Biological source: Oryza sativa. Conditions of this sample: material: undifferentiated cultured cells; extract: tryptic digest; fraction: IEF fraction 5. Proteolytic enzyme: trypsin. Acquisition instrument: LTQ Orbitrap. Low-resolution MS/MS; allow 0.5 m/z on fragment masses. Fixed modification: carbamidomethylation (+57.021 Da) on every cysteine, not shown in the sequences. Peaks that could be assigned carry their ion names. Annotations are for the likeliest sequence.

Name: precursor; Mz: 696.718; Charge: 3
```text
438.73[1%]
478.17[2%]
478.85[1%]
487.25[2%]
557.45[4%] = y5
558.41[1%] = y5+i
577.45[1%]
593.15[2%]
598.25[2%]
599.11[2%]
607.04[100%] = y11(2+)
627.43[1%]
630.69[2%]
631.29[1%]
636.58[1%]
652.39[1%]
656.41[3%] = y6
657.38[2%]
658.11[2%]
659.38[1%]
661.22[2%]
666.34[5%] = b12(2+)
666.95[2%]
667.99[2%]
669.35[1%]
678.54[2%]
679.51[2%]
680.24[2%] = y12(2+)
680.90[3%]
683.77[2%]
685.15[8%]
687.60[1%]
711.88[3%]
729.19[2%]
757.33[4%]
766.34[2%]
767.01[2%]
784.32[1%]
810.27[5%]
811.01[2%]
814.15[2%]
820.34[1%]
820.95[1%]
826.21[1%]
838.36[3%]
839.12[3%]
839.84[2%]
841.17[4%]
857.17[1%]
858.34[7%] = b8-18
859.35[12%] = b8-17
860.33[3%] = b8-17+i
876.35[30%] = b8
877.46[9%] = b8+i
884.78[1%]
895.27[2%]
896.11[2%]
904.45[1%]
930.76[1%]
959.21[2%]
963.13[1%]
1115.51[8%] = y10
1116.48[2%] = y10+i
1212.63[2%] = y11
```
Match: QSNKGDVFPPNFTVPLSLK
Posterior probability: 0.90
Other possibilities: none found
Modified residues: none; Formula: C96H150N24O28; Bond coverage: 6 of 18